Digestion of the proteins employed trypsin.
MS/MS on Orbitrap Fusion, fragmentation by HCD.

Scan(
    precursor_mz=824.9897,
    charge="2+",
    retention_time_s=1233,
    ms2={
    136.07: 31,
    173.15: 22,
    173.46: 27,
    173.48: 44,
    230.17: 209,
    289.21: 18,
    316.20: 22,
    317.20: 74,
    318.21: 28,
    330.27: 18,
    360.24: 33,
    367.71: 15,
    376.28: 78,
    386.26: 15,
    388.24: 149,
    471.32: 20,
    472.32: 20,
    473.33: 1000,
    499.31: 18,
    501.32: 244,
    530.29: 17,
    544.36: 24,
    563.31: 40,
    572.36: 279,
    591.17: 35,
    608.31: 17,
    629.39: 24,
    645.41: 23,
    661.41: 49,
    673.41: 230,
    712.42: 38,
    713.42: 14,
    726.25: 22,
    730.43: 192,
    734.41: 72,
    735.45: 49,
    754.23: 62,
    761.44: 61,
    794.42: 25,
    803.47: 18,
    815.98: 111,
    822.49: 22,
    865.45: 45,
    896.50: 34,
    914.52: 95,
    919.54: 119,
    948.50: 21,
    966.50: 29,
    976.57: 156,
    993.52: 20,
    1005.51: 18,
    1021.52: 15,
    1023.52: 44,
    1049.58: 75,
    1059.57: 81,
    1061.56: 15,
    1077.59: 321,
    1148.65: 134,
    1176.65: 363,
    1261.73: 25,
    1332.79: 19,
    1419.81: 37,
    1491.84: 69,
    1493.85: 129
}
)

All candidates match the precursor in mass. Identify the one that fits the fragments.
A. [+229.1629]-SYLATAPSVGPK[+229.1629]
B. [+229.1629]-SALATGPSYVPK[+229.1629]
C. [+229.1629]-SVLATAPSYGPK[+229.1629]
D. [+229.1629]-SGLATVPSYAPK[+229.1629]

Answer: B ([+229.1629]-SALATGPSYVPK[+229.1629]).

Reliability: almost certain
Matched peaks:
136.07 immonium Y
230.17 whole tag
289.21 a1
317.20 b1
360.24 a2
376.28 y1
388.24 b2
473.33 y2
501.32 b3
544.36 a4
572.36 b4
645.41 a5
673.41 b5
712.42 b6-H2O
730.43 b6
815.98 precursor-H2O^2
822.49 y5
896.50 b8-H2O
914.52 b8
919.54 y6
976.57 y7
1059.57 b9-H2O
1148.65 y9
1176.65 b10
1261.73 y10